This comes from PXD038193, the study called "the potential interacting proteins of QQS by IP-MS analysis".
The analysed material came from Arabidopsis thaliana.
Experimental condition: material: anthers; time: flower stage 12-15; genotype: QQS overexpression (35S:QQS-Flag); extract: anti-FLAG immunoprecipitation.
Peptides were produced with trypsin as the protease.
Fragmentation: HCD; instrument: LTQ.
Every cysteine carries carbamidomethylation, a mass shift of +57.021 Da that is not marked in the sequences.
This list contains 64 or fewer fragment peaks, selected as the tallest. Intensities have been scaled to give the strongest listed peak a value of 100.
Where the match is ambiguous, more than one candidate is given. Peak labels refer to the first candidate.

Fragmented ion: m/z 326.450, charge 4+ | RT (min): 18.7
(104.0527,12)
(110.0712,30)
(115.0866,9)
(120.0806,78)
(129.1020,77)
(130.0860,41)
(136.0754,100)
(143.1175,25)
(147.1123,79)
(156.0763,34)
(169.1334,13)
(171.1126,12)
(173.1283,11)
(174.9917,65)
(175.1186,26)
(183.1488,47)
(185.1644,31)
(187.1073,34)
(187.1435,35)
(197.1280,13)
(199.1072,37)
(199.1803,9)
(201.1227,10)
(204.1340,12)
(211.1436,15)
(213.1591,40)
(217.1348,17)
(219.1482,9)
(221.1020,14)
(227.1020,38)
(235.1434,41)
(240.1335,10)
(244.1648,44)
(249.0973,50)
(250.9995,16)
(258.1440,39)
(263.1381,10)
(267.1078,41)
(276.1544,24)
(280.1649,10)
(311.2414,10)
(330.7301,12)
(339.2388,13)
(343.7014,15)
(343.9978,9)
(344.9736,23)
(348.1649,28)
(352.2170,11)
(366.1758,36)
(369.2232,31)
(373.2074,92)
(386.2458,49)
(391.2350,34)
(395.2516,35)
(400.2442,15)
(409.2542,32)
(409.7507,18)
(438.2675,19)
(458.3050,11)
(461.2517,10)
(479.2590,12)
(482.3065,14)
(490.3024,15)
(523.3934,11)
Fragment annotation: 110.0712 (imm H), 129.1020 (y1-H2O), 130.0860 (y1-NH3), 147.1123 (y1), 187.1073 (y3++), 240.1335 (b4++), 249.0973 (b2-H2O), 258.1440 (y2-H2O), 267.1078 (b2), 276.1544 (y2), 339.2388 (internal IKP), 343.7014 (b6-H2O++), 348.1649 (b3-H2O), 366.1758 (b3), 373.2074 (y3), 400.2442 (b7-H2O++), 461.2517 (b4-H2O), 479.2590 (b4)
Call: EHVIKPIIPEK [99%]
Modifications: none
Chemical formula: C61H103N15O16
Calculated monoisotopic mass: 1301.7707 Da
Bond coverage: 6 of 10
Measured neutral mass: 1301.771 Da